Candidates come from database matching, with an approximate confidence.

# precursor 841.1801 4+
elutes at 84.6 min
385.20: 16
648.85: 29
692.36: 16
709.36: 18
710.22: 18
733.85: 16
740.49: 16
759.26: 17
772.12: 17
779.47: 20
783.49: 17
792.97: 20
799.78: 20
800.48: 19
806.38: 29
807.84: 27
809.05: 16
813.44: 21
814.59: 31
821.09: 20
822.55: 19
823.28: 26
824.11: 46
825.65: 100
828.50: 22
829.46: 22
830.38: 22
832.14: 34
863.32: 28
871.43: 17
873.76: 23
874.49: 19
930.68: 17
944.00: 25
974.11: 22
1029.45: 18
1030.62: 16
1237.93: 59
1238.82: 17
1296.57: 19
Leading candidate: QFQEQNLPGFLLSLSTELATNEKPEESRR (strong, 90%)
Mods: none
Formula: C146H233N41O50
Calculated monoisotopic mass: 3360.6950 Da
Error: -1.1 ppm
Share of listed intensity explained: 30%
Measured neutral mass: 3360.691 Da
Order not fixed by the main ion series: Q1-E4, Q5-N6, P8-L12, S15-R29
Assigned peaks: 825.65 (y22+++), 863.32 (y23+++), 871.43 (b7-NH3), 873.76 (y15++), 930.68 (y16++), 944.00 (y25+++), 974.11 (y17++), 1237.93 (y22++)

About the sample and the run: The protease used was trypsin. Fragmentation mode: CID. Fragment tolerance: 0.5 m/z.